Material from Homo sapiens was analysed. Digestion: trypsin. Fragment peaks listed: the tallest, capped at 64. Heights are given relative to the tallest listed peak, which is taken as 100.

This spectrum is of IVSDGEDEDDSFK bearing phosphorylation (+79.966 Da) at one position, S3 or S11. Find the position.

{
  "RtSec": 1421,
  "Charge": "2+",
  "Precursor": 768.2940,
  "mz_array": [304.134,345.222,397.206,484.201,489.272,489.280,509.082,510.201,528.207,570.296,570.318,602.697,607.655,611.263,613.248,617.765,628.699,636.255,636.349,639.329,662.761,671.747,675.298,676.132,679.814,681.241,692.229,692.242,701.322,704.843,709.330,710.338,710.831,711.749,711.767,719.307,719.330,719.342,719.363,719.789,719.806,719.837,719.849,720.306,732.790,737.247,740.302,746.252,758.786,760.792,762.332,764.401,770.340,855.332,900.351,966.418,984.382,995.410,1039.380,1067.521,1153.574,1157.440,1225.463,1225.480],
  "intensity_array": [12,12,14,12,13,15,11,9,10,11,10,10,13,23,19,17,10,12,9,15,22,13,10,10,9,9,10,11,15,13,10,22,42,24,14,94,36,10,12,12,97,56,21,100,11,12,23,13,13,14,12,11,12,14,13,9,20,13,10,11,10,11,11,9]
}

On the basis of y5 at 611.263, y6 at 740.302 and y8 at 984.382, the site that fits is S3, not S11. S3 is the modified position, so the peptide reads IVS(+79.97)DGEDEDDSFK.

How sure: firm
What each peak is:
397.21  b4-H3PO4
611.26  y5
662.76  y12-H3PO4++
681.24  b6
711.75  y12++
719.31  precursor-H3PO4++
740.30  y6
855.33  y7
984.38  y8
1225.46  y11-H3PO4